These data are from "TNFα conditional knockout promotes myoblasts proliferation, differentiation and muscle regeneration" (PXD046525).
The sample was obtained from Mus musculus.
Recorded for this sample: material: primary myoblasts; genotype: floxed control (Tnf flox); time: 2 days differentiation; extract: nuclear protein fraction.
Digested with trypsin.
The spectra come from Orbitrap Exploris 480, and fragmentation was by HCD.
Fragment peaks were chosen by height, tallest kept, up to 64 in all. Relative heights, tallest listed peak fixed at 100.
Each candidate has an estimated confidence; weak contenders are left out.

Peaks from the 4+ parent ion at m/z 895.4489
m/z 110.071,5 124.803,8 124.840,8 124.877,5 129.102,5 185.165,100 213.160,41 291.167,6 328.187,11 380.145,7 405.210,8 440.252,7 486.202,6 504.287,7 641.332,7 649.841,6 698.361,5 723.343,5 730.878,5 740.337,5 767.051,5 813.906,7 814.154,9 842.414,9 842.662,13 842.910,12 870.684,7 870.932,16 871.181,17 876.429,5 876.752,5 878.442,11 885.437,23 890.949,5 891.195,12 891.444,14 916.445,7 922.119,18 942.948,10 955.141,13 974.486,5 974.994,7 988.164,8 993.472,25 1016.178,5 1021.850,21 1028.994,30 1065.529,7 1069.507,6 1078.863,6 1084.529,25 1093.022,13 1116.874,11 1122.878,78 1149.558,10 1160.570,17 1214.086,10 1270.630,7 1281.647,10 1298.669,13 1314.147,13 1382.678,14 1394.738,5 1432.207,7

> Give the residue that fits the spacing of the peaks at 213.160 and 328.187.
Spacing 115.027 -> aspartate (D), residue mass 115.027.

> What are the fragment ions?
185.165 is a2, 1122.878 is y31³⁺, 213.160 is b2, 1028.994 is y19²⁺, 1084.529 is y30³⁺, 993.472 is y9, 885.437 is y16²⁺, 1021.850 is y28³⁺, 922.119 is y25³⁺, 871.181 is y32⁴⁺+2i, 1160.570 is y32³⁺, 870.932 is y32⁴⁺+i, 891.444 is p-NH3⁴⁺+i, 1382.678 is y25²⁺, 1093.022 is y20²⁺, 955.141 is y26³⁺, 842.662 is y31⁴⁺+i, 1314.147 is y24²⁺, 891.195 is p-NH3⁴⁺, 842.910 is y31⁴⁺+2i, 328.187 is b3, 878.442 is y8, 942.948 is y17²⁺, 1214.086 is y22²⁺, 1281.647 is b12, 1149.558 is y21²⁺, 842.414 is y31⁴⁺, 405.210 is y4, 988.164 is y27³⁺, 641.332 is b12²⁺, 1432.207 is y26²⁺, 1270.630 is y23²⁺, 870.684 is y32⁴⁺, 1065.529 is y29³⁺, 291.167 is y3, 129.102 is y1-H2O, 1394.738 is b13, 730.878 is y13²⁺, 876.429 is y24³⁺, 698.361 is b7-H2O, 890.949 is p-H2O⁴⁺, 110.071 is imm. H

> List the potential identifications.
VLDGMTVVHSIELQATDGHDRPLTDC[Carbamidomethyl]TIVNSGK, probability 99%